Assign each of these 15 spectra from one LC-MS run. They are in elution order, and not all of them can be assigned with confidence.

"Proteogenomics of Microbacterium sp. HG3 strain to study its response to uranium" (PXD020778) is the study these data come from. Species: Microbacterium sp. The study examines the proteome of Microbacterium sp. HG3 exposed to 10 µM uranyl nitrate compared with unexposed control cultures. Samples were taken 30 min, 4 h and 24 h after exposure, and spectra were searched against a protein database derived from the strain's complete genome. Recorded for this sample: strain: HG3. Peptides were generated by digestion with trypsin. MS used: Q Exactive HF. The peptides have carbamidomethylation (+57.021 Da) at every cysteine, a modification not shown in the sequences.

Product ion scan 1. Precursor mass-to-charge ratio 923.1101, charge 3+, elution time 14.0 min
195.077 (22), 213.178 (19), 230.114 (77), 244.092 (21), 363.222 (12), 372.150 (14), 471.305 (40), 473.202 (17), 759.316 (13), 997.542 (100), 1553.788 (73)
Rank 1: TQNEQSAPASEAPATSAEPTGEAAPARK
P(correct): 0.60
Peak labels: 997.542 is y(10) | 230.114 is b(2) | 1553.788 is y(16) | 471.305 is y(4) | 244.092 is NE internal | 473.202 is b(4) | 372.150 is QNE internal | 759.316 is b(7)

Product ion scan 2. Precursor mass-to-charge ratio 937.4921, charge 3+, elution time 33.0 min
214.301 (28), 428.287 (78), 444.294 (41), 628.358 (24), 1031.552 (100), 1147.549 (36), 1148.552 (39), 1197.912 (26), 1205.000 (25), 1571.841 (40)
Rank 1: TVKVTATPSEHSPEGKQPVEFDAVVR at M+2
P(correct): 0.55
Peak labels: 1031.552 is y(9) | 428.287 is b(4) | 444.294 is y(4)

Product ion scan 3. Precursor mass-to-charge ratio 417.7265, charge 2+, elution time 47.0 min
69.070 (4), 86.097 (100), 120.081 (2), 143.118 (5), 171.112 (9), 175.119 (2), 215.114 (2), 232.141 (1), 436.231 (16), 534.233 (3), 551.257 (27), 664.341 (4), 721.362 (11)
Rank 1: IGIN[+0.9840]GFGR
P(correct): 0.99
Molecular formula: C37H59N11O11
Share of listed intensity explained: 98%
Peak labels: 86.097 is immonium L/I | 551.257 is y(5) | 436.231 is y(4) | 721.362 is y(7) | 171.112 is b(2) | 143.118 is a(2) | 664.341 is y(6) | 534.233 is y(5)-NH3 | 120.081 is immonium F | 175.119 is y(1) | 215.114 is y(2)-NH3 | 232.141 is y(2)

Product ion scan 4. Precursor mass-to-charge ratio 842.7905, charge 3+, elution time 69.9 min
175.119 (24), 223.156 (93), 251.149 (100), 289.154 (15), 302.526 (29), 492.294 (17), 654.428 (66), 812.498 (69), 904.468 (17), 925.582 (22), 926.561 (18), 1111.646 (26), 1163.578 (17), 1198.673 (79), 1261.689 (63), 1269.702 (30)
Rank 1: HLAGLKFNEM[+15.9949]VASGELSAPIVIGR at M+1
P(correct): 0.85
Molecular formula: C112H185N31O33S
Share of listed intensity explained: 73%
Peak labels: 251.149 is b(2) | 223.156 is a(2) | 1198.673 is y(12) | 812.498 is y(8) | 654.428 is y(6) | 1111.646 is y(11) | 175.119 is y(1) | 925.582 is y(9) | 492.294 is b(5)

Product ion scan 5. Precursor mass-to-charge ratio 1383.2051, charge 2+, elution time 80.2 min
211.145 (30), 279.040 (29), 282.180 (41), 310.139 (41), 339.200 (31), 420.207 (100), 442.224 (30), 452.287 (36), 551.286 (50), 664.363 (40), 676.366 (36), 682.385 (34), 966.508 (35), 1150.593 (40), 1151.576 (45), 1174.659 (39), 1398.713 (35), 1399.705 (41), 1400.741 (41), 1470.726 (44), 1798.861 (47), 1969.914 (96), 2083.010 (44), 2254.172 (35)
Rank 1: ETPIAGILGDQQAATFGQ[+0.9840]AAFQKGESK at M+1
P(correct): 0.40
Lower-ranked matches: ETPIAGILGDQQAATFGQAAFQKGESK at M+2, probability 0.20; ETPIAGILGDQQAATFGQAAFQ[+0.9840]KGESK at M+1, probability 0.15; ETPIAGILGDQ[+0.9840]QAATFGQAAFQKGESK at M+1, probability 0.05
Peak labels, assuming the first: 420.207 is y(4) | 1969.914 is y(19) | 551.286 is b(6)-H2O | 1151.576 is y(11) | 1470.726 is y(14) | 2083.010 is y(20) | 282.180 is PIA internal | 1399.705 is y(13) | 310.139 is b(3)-H2O | 664.363 is b(7)-H2O | 676.366 is y(6) | 452.287 is PIAGI internal | 682.385 is b(7) | 211.145 is PI internal

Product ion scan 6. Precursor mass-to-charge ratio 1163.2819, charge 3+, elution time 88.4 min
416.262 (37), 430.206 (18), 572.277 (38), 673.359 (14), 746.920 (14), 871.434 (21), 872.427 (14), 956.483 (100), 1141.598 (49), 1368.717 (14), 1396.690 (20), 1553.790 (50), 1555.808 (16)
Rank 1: RSADAAPTTPGALADGTPVALLANLGKPADAADAVAR at M+2
P(correct): 0.50
Lower-ranked matches: RSADAAPTTPGALADGTPVALLAN[+0.9840]LGKPADAADAVAR at M+1, probability 0.05
Peak labels, assuming the first: 956.483 is y(10) | 1141.598 is y(12) | 572.277 is b(6) | 416.262 is y(4) | 871.434 is b(9) | 430.206 is b(4) | 673.359 is y(7) | 1368.717 is y(14)

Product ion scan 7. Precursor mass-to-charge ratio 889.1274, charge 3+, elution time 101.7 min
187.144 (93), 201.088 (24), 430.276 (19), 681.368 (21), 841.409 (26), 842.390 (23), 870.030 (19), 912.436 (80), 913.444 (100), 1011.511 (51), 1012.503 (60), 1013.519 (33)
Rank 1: TLPHGIVHADDALAELVACFPVYR at M+1
P(correct): 0.60
Peak labels: 913.444 is y(7) isotope | 187.144 is a(2) | 912.436 is y(7) | 1011.511 is y(8) | 841.409 is y(6) | 201.088 is AE internal | 681.368 is y(5)

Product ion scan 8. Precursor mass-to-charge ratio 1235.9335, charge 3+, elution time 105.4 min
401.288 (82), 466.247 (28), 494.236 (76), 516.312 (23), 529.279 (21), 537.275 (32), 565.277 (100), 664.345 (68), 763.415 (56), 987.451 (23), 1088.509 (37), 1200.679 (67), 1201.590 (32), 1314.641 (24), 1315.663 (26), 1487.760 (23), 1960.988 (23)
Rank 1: ALDGHAVVLDDDAYAAAVAAAAATGTASDDRFDDLIR at M+2
P(correct): 0.60
Peak labels: 565.277 is b(6) | 401.288 is y(3) | 494.236 is b(5) | 664.345 is b(7) | 763.415 is b(8) | 516.312 is y(4)

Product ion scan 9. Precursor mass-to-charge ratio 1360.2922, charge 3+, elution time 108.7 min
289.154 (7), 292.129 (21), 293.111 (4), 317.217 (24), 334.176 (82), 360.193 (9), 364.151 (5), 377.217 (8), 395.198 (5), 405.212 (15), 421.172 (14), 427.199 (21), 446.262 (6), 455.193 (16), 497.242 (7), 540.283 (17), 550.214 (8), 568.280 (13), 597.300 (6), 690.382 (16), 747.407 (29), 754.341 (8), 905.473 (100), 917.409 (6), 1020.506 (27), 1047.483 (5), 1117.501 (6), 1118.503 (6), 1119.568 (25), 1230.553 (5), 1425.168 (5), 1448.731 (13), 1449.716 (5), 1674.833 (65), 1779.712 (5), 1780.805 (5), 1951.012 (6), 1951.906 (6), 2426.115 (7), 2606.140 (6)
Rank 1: GYIYAGEYEALYCVGCEEFKPESEIVDGTGPFEGLK at M+2
P(correct): 0.90
Molecular formula: C184H266N40O61S2
Share of listed intensity explained: 80%
Peak labels: 905.473 is y(9) | 334.176 is b(3) | 1674.833 is y(16) | 747.407 is y(7) | 1020.506 is y(10) | 1119.568 is y(11) | 317.217 is y(3) | 292.129 is YAG internal | 540.283 is a(5) | 690.382 is y(6) | 405.212 is EFK internal | 421.172 is YAGE internal | 1448.731 is y(14) | 568.280 is b(5) | 754.341 is b(7) | 497.242 is b(4) | 1118.503 is b(10) isotope | 917.409 is b(8) | 1117.501 is b(10) | 446.262 is y(4) | 1230.553 is b(11) | 364.151 is YEA internal | 293.111 is EY internal

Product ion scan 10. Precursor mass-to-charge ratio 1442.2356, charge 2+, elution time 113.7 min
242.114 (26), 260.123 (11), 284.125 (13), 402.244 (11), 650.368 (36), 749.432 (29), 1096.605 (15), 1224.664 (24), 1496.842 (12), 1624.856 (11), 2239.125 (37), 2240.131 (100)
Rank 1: STAIAEAPADTTEETGIQSFIVTFNIR at M+1
P(correct): 0.90
Molecular formula: C126H200N32O45
Share of listed intensity explained: 96%
Peak labels: 2240.131 is y(20) isotope | 2239.125 is y(20) | 650.368 is y(5) | 749.432 is y(6) | 242.114 is b(3)-H2O | 1224.664 is y(10) | 1096.605 is y(9) | 284.125 is PAD internal | 1624.856 is y(14) | 402.244 is y(3) | 260.123 is b(3)

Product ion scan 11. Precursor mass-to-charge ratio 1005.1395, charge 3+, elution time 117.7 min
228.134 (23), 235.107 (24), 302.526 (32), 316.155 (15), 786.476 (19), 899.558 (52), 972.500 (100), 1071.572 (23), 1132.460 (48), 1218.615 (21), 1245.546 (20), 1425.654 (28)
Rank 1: MGFHGWDTAELSFTDVFVPDENLISGK at M+1
P(correct): 0.60
Peak labels: 972.500 is y(9) | 1132.460 is b(10) | 235.107 is SF internal | 1071.572 is y(10) | 228.134 is NL internal | 1218.615 is y(11) | 1245.546 is b(11)

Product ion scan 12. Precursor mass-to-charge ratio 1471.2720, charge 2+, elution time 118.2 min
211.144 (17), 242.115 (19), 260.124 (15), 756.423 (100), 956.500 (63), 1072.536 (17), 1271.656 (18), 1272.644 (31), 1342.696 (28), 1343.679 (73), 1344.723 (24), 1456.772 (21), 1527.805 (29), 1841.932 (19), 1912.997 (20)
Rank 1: TTGIPLSVTSAAENAAIASLDAEPELLER at M+2
P(correct): 0.55
Peak labels: 756.423 is y(6) | 956.500 is y(8) | 1342.696 is b(14) | 242.115 is b(3)-H2O | 1271.656 is y(11) | 211.144 is IP internal | 260.124 is b(3)

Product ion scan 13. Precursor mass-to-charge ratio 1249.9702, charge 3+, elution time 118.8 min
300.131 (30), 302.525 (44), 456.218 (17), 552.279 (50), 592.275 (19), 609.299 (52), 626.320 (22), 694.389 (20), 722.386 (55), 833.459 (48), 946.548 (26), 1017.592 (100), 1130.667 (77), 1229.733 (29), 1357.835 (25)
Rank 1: IGVNNAGIGGASAPTAEYEDEAWDKVIAINLNAVFR at M+2
P(correct): 0.60
Peak labels: 1017.592 is y(9) | 1130.667 is y(10) | 722.386 is b(8)-NH3 | 609.299 is b(7)-NH3 | 552.279 is b(6)-NH3 | 833.459 is y(7) | 300.131 is NNA internal | 1229.733 is y(11) | 946.548 is y(8) | 1357.835 is y(12) | 626.320 is b(7)

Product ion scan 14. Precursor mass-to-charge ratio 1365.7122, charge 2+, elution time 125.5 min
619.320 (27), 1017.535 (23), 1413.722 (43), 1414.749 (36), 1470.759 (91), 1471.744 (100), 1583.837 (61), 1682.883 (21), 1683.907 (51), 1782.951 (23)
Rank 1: LEPSFGPGYVVLGPEVAALVDASQSAR at M+1
P(correct): 0.60
Peak labels: 1470.759 is y(15) | 1583.837 is y(16) | 1413.722 is b(14) | 619.320 is y(6) | 1017.535 is y(10) | 1682.883 is y(17)

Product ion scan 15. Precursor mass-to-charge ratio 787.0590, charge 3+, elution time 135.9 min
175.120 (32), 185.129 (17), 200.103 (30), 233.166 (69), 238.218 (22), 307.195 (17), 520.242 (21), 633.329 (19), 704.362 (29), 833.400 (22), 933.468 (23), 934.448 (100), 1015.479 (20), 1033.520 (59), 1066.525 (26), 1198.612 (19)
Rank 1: FIDSWHDLLAQVTEALESQ[+0.9840]R
P(correct): 0.85
Molecular formula: C105H159N27O35
Share of listed intensity explained: 80%
Peak labels: 934.448 is y(8) | 233.166 is a(2) | 1033.520 is y(9) | 175.120 is y(1) | 200.103 is AQ internal | 704.362 is y(6) | 833.400 is y(7) | 520.242 is y(4) | 633.329 is y(5) | 1198.612 is b(10) | 185.129 is LA internal